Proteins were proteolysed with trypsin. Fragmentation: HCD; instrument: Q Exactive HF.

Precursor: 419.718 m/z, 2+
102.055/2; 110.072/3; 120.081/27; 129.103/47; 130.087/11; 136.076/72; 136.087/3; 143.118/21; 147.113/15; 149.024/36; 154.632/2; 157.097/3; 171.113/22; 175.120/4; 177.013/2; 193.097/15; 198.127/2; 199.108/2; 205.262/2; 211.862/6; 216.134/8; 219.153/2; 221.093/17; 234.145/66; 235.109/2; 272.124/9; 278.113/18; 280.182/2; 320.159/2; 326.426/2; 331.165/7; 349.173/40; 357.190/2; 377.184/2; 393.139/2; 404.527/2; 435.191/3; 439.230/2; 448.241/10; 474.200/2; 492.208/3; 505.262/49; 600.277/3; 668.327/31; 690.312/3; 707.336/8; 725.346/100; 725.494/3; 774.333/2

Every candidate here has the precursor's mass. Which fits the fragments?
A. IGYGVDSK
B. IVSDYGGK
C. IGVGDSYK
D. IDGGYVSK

Best fit: A

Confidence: almost certain
Matched peaks: 129.103 (y1-H2O+); 130.087 (y1-NH3+); 136.076 (imm. Y); 143.118 (a2+); 147.113 (y1+); 157.097 (int GV); 171.113 (b2+); 193.097 (int GY-CO); 216.134 (y2-H2O+); 221.093 (int GY); 234.145 (y2+); 272.124 (int GVD); 278.113 (int GYG); 320.159 (int YGV); 331.165 (y3-H2O+); 349.173 (y3+); 377.184 (int GYGV); 435.191 (int YGVD); 448.241 (y4+); 505.262 (y5+); 668.327 (y6+); 707.336 (y7-H2O+); 725.346 (y7+)